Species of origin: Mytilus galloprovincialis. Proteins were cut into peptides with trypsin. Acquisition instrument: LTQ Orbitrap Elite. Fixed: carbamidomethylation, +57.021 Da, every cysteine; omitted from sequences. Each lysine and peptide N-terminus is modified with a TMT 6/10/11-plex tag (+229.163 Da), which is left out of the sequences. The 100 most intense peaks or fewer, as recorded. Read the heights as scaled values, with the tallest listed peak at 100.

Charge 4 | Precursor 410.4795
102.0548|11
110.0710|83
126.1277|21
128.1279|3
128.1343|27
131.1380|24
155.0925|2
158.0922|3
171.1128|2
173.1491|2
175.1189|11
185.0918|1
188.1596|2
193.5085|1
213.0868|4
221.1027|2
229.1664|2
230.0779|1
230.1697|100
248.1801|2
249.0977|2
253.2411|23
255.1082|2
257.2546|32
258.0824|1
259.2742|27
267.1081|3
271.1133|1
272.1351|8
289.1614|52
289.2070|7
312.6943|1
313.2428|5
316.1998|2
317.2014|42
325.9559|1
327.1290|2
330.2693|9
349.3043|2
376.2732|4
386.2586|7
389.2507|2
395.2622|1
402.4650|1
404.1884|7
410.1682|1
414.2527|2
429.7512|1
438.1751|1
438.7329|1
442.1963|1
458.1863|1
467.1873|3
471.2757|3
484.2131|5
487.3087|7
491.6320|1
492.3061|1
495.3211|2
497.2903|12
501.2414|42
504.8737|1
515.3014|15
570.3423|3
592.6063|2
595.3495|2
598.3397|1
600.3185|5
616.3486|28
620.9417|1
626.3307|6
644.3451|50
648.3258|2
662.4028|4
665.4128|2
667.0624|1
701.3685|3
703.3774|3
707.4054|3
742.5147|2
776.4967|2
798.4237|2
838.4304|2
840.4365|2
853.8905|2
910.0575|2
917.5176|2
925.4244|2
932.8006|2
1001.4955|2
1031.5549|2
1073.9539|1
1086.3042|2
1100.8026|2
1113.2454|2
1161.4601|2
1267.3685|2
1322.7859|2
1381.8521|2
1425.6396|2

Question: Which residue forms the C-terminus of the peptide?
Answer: Arginine (R)

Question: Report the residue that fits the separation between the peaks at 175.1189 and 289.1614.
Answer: The distance between the peaks is 114.0425, which fits the residue mass of asparagine (N), 114.0429.

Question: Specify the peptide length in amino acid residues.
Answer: The peptide is 10 residues long.

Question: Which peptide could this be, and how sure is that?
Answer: SPTEHKPDNR
Conf.: almost certain

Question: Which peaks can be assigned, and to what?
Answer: 102.0548 Imm-E, 110.0710 Imm-H, 126.1277 tag reporter, 128.1279 tag reporter, 128.1343 tag reporter, 131.1380 tag reporter, 158.0922 y1-17, 175.1189 y1, 185.0918 int PD-28, 213.0868 int PD, 230.0779 int DN, 230.1697 whole tag, 249.0977 int EH-18, 267.1081 int EH, 272.1351 y2-17, 289.1614 y2, 289.2070 a1, 317.2014 b1, 327.1290 int PDN, 386.2586 a2, 404.1884 y3, 414.2527 b2, 429.7512 y5^2+, 484.2131 y4-17, 487.3087 a3, 495.3211 int HK, 497.2903 b3-18, 501.2414 y4, 515.3014 b3, 570.3423 int KPD, 616.3486 a4, 626.3307 b4-18, 644.3451 b4, 707.4054 int HKPD

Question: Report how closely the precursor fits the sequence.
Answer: The calculated m/z is 410.4796, so the error is -0.1 ppm.

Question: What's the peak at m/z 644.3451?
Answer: The peak at m/z 644.3451 is b4: the first 4 residues (SPTE), charge 1+.

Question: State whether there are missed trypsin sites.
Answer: None were missed.